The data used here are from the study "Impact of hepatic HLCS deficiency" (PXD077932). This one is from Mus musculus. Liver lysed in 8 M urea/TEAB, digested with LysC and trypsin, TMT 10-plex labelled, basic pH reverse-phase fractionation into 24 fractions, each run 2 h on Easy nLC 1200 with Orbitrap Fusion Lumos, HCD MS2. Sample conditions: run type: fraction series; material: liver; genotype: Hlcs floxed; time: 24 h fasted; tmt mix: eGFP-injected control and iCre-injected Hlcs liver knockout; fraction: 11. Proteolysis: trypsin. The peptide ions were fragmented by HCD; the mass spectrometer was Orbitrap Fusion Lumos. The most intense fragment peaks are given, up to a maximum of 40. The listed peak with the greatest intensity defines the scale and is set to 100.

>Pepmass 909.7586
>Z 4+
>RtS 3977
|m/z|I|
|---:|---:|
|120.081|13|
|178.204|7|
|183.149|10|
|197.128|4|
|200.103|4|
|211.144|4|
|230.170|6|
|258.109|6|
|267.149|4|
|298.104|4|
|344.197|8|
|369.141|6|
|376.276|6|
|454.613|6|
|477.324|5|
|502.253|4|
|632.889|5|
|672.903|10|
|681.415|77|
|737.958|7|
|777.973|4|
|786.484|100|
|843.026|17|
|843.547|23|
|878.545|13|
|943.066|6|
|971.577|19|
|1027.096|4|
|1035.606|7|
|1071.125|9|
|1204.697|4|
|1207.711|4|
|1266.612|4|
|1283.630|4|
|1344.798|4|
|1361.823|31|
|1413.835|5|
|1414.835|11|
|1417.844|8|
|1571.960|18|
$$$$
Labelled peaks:
y1: 376.276
y2: 477.324
y6: 843.547
y10^2: 632.889
y11: 1361.823
y11^2: 681.415
y11^3: 454.613
y12^2: 737.958
y13: 1571.960
y13^2: 786.484
y14^2: 843.026
y15^2: 878.545
y16^2: 943.066
y17^2: 971.577
y18^2: 1035.606
y19^2: 1071.125
b12: 1283.630
y11-NH3: 1344.798
y11-NH3^2: 672.903
y13-NH3^2: 777.973
y18-NH3^2: 1027.096
b2-H2O: 197.128
b3-H2O: 344.197
b12-NH3: 1266.612
internal LP-CO: 183.149
internal AQ: 200.103
internal LP: 211.144
internal GEA: 258.109
immonium F: 120.081
cleaved tag: 230.170
Peptide call: LTFFNSTLNTSGLVAQGEALPIPGAHRPGLVTK[TMT6plex], 0.90
Modifications: a TMT 6/10/11-plex tag on K33
Chemical formula: C162[13C]4H268N43[15N]O47
Explained intensity: 89%
Cleavages seen: 14 of 32
Source protein: Cytosolic 10-formyltetrahydrofolate dehydrogenase (Aldh1l1, Q8R0Y6)
Protein positions: 242-274
Neutral mass: 3635.005 Da